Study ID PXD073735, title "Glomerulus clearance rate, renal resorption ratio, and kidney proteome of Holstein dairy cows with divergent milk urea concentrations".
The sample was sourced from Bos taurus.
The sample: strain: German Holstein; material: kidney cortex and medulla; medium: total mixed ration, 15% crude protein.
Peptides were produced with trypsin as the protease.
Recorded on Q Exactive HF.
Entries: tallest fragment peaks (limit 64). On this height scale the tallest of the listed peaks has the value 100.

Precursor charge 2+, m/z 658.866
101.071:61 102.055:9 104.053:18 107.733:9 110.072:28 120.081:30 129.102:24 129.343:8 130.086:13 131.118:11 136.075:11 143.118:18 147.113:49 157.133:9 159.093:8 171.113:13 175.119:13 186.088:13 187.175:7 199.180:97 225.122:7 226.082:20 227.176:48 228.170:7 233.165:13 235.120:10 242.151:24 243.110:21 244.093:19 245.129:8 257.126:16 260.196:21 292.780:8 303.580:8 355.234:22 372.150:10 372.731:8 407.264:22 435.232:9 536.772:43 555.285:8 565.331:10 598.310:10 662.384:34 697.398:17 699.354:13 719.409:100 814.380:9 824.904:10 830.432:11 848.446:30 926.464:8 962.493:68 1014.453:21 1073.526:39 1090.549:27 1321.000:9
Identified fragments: 147.113 is y(1)+ +K | 260.196 is y(2)+ +L | 407.264 is y(3)+ +F | 565.331 is y(5)+ +SA | 662.384 is y(6)+ +P | 719.409 is y(7)+ +G | 848.446 is y(8)+ +E | 962.493 is y(9)+ +N | 1090.549 is y(10)+ +Q | 227.176 is b(2)+ +IL | 355.234 is b(3)+ +Q | 598.310 is b(5)+ +NE | 129.102 is y(1)-H2O+ | 130.086 is y(1)-NH3+ | 830.432 is y(8)-H2O+ | 1073.526 is y(10)-NH3+ | 536.772 is y(10)-H2O++ | 199.180 is a(2)+ | 226.082 is int(NE-H2O) | 242.151 is int(LQ) | 243.110 is int(QN) | 244.093 is int(NE) | 372.150 is int(QNE) | 101.071 is immonium Q | 102.055 is immonium E | 120.081 is immonium F
Best hit: ILQNEGPSAFLK
Estimated confidence: near certain
Other contenders: none in contention
PTMs: none
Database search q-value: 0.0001
Protein match: Mitochondrial glutamate carrier 1 (SLC25A22, Q08DK4)
Residues: 275-286
Measured neutral mass: 1315.717 Da